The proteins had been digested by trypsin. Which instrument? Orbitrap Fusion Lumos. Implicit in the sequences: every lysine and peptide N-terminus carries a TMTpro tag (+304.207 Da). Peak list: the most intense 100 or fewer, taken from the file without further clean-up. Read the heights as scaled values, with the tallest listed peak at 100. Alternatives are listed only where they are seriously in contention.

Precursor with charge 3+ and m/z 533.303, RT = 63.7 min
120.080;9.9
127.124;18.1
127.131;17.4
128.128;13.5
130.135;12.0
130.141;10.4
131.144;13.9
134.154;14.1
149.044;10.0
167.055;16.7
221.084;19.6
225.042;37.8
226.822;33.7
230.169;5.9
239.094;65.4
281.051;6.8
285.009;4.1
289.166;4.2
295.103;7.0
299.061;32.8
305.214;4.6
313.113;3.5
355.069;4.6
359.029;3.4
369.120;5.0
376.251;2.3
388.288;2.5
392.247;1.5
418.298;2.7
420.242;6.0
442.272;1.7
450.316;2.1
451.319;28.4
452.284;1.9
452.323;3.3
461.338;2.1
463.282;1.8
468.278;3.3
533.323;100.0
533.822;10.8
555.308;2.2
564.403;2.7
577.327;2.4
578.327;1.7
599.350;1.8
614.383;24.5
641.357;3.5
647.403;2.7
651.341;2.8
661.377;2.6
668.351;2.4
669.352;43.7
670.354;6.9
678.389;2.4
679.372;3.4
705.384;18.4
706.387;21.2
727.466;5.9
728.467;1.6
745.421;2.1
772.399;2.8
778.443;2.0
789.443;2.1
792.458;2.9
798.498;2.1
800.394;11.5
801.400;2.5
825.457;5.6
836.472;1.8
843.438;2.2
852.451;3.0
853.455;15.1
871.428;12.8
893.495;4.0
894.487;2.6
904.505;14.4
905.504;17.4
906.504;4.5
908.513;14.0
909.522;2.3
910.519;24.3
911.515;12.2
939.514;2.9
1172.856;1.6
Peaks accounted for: 451.319 [y(1) +K], 614.383 [y(2) +Y], 727.466 [y(3) +L], 798.498 [y(4) +A], 468.278 [b(1) +Y], 555.308 [b(2) +S], 669.352 [b(3) +N], 800.394 [b(4) +M], 871.428 [b(5) +A], 651.341 [b(3)-H2O], 641.357 [a(3)], 772.399 [a(4)], 843.438 [a(5)], 305.214 [cleaved tag], 127.124 [reporter ion], 127.131 [reporter ion], 128.128 [reporter ion], 130.135 [reporter ion], 130.141 [reporter ion], 131.144 [reporter ion], 134.154 [reporter ion], 452.323 [y(1) 13C], 670.354 [b(3) 13C], 728.467 [y(3) 13C], 801.400 [b(4) 13C]
Candidate peptides: {"YSNMALYK": "99%"}
Modifications: only the fixed ones
Monoisotopic mass: 1596.8831 Da
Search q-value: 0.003